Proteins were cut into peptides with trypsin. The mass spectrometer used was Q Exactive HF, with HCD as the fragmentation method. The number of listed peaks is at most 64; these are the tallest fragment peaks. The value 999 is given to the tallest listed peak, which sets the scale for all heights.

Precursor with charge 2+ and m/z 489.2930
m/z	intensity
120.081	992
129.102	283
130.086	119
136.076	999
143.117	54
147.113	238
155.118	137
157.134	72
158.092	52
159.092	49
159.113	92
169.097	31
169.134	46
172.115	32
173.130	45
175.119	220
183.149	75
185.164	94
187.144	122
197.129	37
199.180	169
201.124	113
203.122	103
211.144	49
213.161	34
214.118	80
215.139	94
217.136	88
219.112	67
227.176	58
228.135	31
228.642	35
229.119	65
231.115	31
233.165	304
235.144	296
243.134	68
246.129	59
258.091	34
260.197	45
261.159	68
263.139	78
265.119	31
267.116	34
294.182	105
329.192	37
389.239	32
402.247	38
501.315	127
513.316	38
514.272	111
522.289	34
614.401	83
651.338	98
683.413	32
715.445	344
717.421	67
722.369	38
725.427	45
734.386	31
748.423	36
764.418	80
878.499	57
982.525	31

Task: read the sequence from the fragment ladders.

The precursor at m/z 489.2930, charge 2+, has a neutral mass of 976.571 Da.

The y series goes from the C-terminus, and its starting value is water plus a proton (19.018):
y1 175.119: +156.101 = R
y3 402.247: +227.128 = a gap, perhaps A + R, or L/I + N, or Q + V
y4 501.315: +99.068 = V
y5 614.401: +113.086 = L/I
y6 715.445: +101.044 = T
y7 878.499: +163.054 = Y
Taking the last y ion from MH+ leaves 99.08 = V

Partial sequence: VYTLV(227.128 Da)R. L = Leu or Ile.

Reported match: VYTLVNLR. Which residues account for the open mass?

- NL: calculated 227.127, observed 227.128
The peptide's calculated mass is 976.571 Da.

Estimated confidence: 0.99
Fragment annotation:
  175.119 y1
  402.247 y3
  501.315 y4
  614.401 y5
  715.445 y6
  878.499 y7
  263.139 b2
  158.092 y1-NH3
  235.144 a2
  136.076 imm(Y)